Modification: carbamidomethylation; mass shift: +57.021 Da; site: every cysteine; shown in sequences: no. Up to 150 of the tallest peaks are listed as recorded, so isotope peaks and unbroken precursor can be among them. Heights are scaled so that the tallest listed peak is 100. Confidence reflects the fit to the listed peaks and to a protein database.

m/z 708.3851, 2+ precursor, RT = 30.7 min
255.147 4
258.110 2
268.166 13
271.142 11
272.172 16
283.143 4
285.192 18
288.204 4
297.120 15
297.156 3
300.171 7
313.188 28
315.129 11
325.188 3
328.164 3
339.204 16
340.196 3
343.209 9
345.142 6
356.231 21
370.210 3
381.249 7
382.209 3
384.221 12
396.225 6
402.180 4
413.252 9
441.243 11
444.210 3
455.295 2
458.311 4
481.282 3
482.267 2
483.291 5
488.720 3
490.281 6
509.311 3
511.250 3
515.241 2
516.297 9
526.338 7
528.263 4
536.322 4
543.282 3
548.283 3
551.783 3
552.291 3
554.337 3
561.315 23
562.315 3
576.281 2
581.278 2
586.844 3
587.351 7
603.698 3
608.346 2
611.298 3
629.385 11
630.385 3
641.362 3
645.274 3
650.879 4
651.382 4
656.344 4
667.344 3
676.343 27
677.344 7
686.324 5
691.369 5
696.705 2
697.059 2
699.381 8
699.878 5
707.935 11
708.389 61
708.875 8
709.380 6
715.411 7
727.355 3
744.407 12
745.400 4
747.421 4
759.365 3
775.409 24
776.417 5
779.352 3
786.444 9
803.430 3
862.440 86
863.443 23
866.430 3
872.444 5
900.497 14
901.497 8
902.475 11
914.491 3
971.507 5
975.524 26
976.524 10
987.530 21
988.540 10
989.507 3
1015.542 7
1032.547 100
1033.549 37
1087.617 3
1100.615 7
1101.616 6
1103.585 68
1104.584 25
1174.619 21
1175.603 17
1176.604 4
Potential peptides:
1. AGLAAGLSVDAFAPR: very strong, 99%
Mods: none; Chemical formula: C63H102N18O19; Share of listed intensity explained: 62%; Cleavages seen: 11 of 14; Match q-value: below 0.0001; Source protein: methylmalonyl-CoA mutase (mutB, Q1DA39); Precursor neutral mass: 1414.756 Da; Order not fixed by the main ion series: A1-L3, P14-R15
Fragment matches: 1032.55 [y10], 862.44 [y8], 1103.59 [y11], 708.39 [p++], 1033.55 [y10 iso1], 313.19 [b4], 676.34 [y6], 975.52 [y9], 1104.58 [y11 iso1], 775.41 [y7], 561.32 [y5], 863.44 [y8 iso1], 1174.62 [y12], 356.23 [a5], 285.19 [a4], 272.17 [y2], 384.22 [b5], 441.24 [b6], 976.52 [y9 iso1], 413.25 [a6], 343.21 [y3], 699.38 [p-H2O++], 526.34 [a7], 677.34 [y6 iso1], 490.28 [y4], 776.42 [y7 iso1], 699.88 [p-H2O++ iso1], 255.15 [y2-NH3], 536.32 [b7-H2O], 552.29 [y11++], 554.34 [b7], 562.32 [y5 iso1], 641.36 [b8]

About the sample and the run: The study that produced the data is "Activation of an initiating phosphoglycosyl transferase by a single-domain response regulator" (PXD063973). Organism(s): Myxococcus xanthus DK 1622. Recorded for this sample: strain: DK1622 background; material: cells. Digest: trypsin. Fragment spectra were generated by HCD and measured on Orbitrap Exploris 480.